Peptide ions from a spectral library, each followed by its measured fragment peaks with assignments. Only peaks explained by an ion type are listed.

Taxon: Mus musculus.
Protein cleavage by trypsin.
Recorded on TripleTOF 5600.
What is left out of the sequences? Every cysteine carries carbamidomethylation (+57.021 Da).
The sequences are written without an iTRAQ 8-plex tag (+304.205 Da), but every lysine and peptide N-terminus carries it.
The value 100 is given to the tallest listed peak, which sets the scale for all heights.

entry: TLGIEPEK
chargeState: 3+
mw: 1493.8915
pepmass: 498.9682
m/e, Abundance [%], assignment
305.211, 24, whole tag
406.259, 19, b1+
451.317, 63, y1+
491.341, 6, a2+
519.339, 16, b2+
548.370, 6, a3+
558.355, 14, b3-H2O+
562.350, 6, y2-H2O+
576.361, 100, b3+
580.362, 24, y2+
661.453, 15, a4+
677.415, 25, y3+
689.458, 17, b4+
788.444, 6, y4-H2O+
806.450, 7, y4+
818.494, 9, b5+
Est. probability: 99%

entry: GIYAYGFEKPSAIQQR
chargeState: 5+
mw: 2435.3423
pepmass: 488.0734
m/e, Abundance [%], assignment
136.075, 100, immonium Y
158.091, 4, y1-NH3+
167.080, 7, int(PS-H2O)
175.118, 10, y1+
177.101, 14, int(GF-CO)
185.092, 4, int(PS)
205.097, 5, int(GF)
207.112, 13, int(YA-CO)
221.092, 4, int(YG)
235.107, 6, int(YA)
238.117, 9, int(PSA-H2O)
256.128, 8, int(PSA)
257.125, 4, int(QQ)
286.148, 5, y2-NH3+
303.175, 5, y2+
305.211, 16, whole tag
362.231, 78, b1+
414.208, 5, y3-NH3+
431.236, 13, y3+
447.319, 26, a2+
475.315, 47, b2+
544.321, 14, y4+
562.347, 8, int(EK)
610.379, 7, a3+
615.357, 13, y5+
638.380, 33, b3+
681.419, 4, a4+
702.390, 28, y6+
709.418, 21, b4+
781.436, 8, y7-H2O+
799.444, 40, y7+
929.506, 7, b6+
Est. probability: 99%

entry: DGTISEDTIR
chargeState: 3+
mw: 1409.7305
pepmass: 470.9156
m/e, Abundance [%], assignment
175.120, 43, y1+
271.177, 8, y2-NH3+
288.200, 13, y2+
305.209, 19, whole tag
332.105, 8, int(SED)
372.231, 8, y3-NH3+
389.249, 40, y3+
420.238, 61, b1+
477.255, 47, b2+
504.282, 48, y4+
550.312, 24, a3+
560.297, 50, b3-H2O+
578.303, 61, b3+
615.320, 13, y5-H2O+
633.314, 41, y5+
702.349, 14, y6-H2O+
720.362, 100, y6+
833.448, 7, y7+
Est. probability: 99%